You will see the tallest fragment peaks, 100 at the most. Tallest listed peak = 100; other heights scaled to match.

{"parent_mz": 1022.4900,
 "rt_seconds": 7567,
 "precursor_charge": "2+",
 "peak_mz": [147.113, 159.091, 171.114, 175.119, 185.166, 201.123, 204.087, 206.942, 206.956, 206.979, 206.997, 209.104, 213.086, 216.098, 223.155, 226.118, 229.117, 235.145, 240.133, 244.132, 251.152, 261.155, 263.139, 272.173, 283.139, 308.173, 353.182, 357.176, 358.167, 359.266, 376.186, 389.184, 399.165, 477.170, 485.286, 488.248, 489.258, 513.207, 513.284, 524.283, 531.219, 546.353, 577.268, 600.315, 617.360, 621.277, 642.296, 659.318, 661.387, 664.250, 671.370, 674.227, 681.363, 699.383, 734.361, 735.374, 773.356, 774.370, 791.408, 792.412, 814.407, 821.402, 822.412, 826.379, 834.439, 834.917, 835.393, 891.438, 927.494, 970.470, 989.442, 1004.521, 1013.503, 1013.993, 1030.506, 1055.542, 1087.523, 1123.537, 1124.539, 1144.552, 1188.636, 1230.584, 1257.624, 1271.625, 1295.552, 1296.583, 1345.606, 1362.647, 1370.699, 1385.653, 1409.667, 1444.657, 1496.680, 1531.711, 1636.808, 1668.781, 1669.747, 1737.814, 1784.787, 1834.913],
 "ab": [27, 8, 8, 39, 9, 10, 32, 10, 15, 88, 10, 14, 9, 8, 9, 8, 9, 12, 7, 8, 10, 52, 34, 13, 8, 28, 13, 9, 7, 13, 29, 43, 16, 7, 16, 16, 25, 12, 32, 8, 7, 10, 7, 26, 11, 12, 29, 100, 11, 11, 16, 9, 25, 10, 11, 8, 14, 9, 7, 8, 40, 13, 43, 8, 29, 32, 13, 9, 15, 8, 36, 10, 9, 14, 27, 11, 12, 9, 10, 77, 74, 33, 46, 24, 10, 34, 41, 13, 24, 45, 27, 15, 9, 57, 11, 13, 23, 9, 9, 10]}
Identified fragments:
ion	m/z
y1 +K	147.11
y2 +N	261.16
y3 +D	376.19
y5 +PW	659.32
y6 +N	773.36
y8 +SE	989.44
y10 +LQ	1230.58
y11 +D	1345.61
y12 +V	1444.66
y13 +S	1531.71
y15 2+ +LH	891.44
b2 +YV	263.14
b4 +LH	513.28
b5 +S	600.32
b6 +V	699.38
b7 +D	814.41
b8 +L	927.49
b9 +Q	1055.54
b11 +SE	1271.63
b12 +N	1385.65
b14 +PW	1668.78
b14 2+	834.92
y2-NH3	244.13
y3-H2O	358.17
y5-NH3	642.30
b6-H2O	681.36
b14-NH3 2+	826.38
a2	235.15
a4	485.29
precursor-H2O 2+	1013.50
precursor-NH3 2+	1013.99
internal DL-CO	201.12
internal QS	216.10
internal LH-CO	223.16
internal DL	229.12
internal LH	251.15
internal DLQ	357.18
internal PWD	399.17
internal NPWD	513.21
imm. W	159.09
Call: YVLHSVDLQSENPWDNK, probability 0.99
PTMs: none
Theoretical neutral mass: 2042.9698 Da
Error: -2.1 ppm
Bond coverage: 12 of 16
From protein: E3 ubiquitin-protein ligase synoviolin (SYVN1, Q86TM6)

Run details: organism=Homo sapiens. Recorded for this sample: strain: OVISE; material: cultured cells; genotype: ARID1A mutant with tet-inducible wild-type ARID1A; treatment: vehicle (DMSO); time: 96 h; medium: RPMI 1640 with 10% fetal calf serum. Protease: trypsin. Peptides were fragmented with HCD.